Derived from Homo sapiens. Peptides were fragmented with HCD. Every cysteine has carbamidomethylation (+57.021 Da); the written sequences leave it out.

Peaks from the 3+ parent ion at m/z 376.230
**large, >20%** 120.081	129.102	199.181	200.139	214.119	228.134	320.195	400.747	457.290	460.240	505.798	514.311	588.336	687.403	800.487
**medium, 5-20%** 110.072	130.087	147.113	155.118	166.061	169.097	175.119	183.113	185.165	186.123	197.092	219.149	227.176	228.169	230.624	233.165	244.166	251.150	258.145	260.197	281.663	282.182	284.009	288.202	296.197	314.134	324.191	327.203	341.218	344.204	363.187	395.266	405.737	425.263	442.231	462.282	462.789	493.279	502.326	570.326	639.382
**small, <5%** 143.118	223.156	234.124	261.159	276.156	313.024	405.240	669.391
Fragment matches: 147.113 y1 +K; 276.156 y2 +E; 363.187 y3 +S; 460.240 y4 +P; 230.624 y4++; 588.336 y5 +K; 687.403 y6 +V; 344.204 y6++; 800.487 y7 +L; 400.747 y7++; 457.290 y8++ +L; 514.311 y9++ +N; 214.119 b2 +VN; 327.203 b3 +L; 129.102 y1-H2O; 130.087 y1-NH3; 258.145 y2-H2O; 442.231 y4-H2O; 570.326 y5-H2O; 669.391 y6-H2O; 505.798 y9-NH3++; 197.092 b2-NH3; 186.123 a2; 199.181 internal LL-CO; 200.139 internal NL-CO; 227.176 internal LL; 228.134 internal NL; 228.169 internal VK; 314.134 internal PSE; 341.218 internal NLL
Peptide call: VNLLVKPSEK, probability 0.90
Calculated monoisotopic mass: 1125.6758 Da
Backbone bonds with an ion: 9 of 9
Source protein: Platelet glycoprotein 4 (CD36, P16671)
Location: 389-398
Organism: Homo sapiens
Measured neutral mass: 1125.668 Da